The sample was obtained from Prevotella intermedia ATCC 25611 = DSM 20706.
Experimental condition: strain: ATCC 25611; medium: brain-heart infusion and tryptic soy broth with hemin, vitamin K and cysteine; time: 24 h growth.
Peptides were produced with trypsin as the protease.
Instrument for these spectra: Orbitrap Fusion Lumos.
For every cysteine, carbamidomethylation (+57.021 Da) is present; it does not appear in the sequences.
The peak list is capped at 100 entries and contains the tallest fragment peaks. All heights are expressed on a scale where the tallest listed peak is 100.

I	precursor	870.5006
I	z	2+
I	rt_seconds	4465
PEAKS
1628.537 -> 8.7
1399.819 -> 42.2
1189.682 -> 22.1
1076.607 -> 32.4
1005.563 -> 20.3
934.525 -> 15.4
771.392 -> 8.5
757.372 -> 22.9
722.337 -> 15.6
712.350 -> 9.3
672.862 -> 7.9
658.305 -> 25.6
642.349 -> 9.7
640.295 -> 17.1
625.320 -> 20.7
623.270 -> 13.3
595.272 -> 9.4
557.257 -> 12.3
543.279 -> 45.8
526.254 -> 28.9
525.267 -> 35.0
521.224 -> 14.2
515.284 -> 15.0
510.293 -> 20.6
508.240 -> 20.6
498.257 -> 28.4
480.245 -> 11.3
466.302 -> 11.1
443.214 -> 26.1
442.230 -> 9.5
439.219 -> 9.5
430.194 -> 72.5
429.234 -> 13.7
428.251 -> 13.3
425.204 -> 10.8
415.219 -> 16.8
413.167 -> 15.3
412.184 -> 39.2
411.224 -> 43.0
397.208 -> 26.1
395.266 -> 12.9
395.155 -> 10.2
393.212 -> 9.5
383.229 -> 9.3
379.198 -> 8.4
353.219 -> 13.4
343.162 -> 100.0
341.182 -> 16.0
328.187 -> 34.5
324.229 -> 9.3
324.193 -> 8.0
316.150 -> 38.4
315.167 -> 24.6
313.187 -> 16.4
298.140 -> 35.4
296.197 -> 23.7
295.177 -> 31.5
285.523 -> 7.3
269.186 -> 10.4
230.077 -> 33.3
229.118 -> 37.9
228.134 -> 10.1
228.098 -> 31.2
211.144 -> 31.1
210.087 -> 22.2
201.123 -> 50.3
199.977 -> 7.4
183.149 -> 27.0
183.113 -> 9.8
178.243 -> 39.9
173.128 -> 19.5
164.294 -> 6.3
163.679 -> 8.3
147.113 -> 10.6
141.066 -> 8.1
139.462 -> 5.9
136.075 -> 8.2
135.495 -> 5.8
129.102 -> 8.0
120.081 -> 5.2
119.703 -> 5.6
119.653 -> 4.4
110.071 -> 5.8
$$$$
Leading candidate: (+26.02)-GGSIPIIAAFEEILGVK [possible, 40%]
Peak labels:
mz,ion
120.081,F immonium
129.102,y1-H2O
141.066,b2
147.113,y1
210.087,b3-H2O
228.098,b3
313.187,a4
341.182,b4
934.525,y8
1005.563,y9
1076.607,y10
1189.682,y11
1399.819,y13